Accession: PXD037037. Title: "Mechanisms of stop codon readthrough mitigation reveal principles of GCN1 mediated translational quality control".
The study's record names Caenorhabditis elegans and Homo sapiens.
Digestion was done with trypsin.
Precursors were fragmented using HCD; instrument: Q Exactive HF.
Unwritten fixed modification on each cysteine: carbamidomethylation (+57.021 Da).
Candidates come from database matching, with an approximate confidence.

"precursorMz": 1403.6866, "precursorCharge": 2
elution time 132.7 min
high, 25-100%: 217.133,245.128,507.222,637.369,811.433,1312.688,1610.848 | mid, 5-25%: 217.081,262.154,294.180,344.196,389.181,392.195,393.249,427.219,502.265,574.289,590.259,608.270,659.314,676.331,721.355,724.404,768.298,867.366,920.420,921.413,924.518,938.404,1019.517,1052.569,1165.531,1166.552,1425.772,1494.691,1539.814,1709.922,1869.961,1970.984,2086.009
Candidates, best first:
* TDLPFFDTCVANLPYQISSPFVFK (99%)
Precursor mass error: -4.9 ppm
Taxon: Homo sapiens
Precursor neutral mass: 2805.359 Da
Order not fixed by the main ion series: T1-D2, L3-P4, P14-Y15, P20-F21, F23-K24
Fragment annotation: {"294.180": "y2", "393.249": "y3", "637.369": "y5", "724.404": "y6", "811.433": "y7", "924.518": "y8", "1052.569": "y9", "1312.688": "y11", "1425.772": "y12", "1539.814": "y13", "1610.848": "y14", "1709.922": "y15", "1869.961": "y16", "1970.984": "y17", "2086.009": "y18", "217.081": "b2", "427.219": "b4", "574.289": "b5", "721.355": "b6", "1494.691": "b13", "217.133": "internal PF-CO", "245.128": "internal PF", "344.196": "internal PFV", "389.181": "internal PYQ", "392.195": "internal PFF", "502.265": "internal LPYQ", "507.222": "internal PFFD", "608.270": "internal PFFDT", "676.331": "internal PYQISS", "768.298": "internal PFFDTC"}